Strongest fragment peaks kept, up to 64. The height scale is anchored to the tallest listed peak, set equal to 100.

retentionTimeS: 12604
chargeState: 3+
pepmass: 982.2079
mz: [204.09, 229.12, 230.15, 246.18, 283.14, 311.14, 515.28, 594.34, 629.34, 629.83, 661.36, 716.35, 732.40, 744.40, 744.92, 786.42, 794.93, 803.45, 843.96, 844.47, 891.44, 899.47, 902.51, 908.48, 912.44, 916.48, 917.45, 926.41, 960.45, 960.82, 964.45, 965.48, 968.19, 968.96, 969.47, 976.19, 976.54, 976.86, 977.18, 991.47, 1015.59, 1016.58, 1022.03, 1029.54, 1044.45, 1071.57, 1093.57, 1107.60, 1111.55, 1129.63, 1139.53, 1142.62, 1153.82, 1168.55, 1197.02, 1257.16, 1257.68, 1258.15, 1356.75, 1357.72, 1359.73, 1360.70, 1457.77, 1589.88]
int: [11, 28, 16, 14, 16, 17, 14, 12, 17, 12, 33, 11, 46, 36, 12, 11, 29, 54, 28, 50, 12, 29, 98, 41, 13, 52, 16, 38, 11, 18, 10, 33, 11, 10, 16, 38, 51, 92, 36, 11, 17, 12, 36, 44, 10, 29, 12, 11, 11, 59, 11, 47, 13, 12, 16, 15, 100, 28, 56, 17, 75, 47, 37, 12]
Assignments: 246.18 [y2+] | 661.36 [y5+] | 732.40 [y6+] | 803.45 [y7+] | 902.51 [y8+] | 1015.59 [y9+] | 1129.63 [y10+] | 629.83 [y11++] | 1359.73 [y12+] | 744.40 [y13++] | 794.93 [y14++] | 844.47 [y15++] | 716.35 [b6+] | 916.48 [b8+] | 1029.54 [b9+] | 515.28 [b9++] | 1142.62 [b10+] | 1257.68 [b11+] | 629.34 [b11++] | 1356.75 [b12+] | 1457.77 [b13+] | 843.96 [b15++] | 908.48 [b16++] | 1022.03 [b18++] | 1071.57 [b19++] | 1257.16 [b23++] | 786.42 [y7-NH3+] | 899.47 [b16-H2O++] | 976.19 [precursor-H2O+++] | 976.54 [precursor-NH3+++] | 229.12 [internal LD] | 230.15 [internal TK]
Candidate peptides: {"TSERLETVILDVTKTENIVAATQWVK": 0.99}
Mods: none | Theoretical neutral mass: 2943.5917 Da | Precursor error: +3.5 ppm | Intensity explained: 67% | Source protein: Cis-retinol/3alpha hydroxysterol short-chain dehydrogenase-like protein (Rdh16f2, Q8K3M1) | Protein's organism: Mus musculus | Observed mass: 2943.602 Da | Order not fixed by the main ion series: T1-E6, T7-V8, T22-Q23, V25-K26

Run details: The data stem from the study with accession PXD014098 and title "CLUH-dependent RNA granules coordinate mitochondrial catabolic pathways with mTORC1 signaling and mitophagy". The material is from Mus musculus. The sample: material: primary hepatocytes; genotype: liver-specific Cluh knockout. enzyme=trypsin. For these measurements the instrument was Q Exactive and fragmentation was done by HCD.